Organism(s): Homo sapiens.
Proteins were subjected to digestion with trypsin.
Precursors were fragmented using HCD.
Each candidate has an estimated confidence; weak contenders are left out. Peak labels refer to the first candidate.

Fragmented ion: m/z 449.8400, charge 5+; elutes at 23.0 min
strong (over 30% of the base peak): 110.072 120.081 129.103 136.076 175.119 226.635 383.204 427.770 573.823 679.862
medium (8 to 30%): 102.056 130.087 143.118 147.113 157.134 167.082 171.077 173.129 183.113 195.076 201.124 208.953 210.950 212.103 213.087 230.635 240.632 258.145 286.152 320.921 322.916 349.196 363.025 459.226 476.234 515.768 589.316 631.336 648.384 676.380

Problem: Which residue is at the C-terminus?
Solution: R = arginine.

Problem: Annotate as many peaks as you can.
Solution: 175.119 (y1 +R) | 427.770 (y7++) | 573.823 (y9++ +YE) | 631.336 (y10++ +D) | 679.862 (y11++ +P) | 589.316 (y15+++) | 286.152 (b2 +ER) | 383.204 (b3 +P) | 240.632 (b4++ +P) | 676.380 (b6 +PV) | 102.056 (a1) | 648.384 (a6) | 136.076 (Y immonium)

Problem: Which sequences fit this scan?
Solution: ERPPPVPNPDYEPIRKGQR 0.90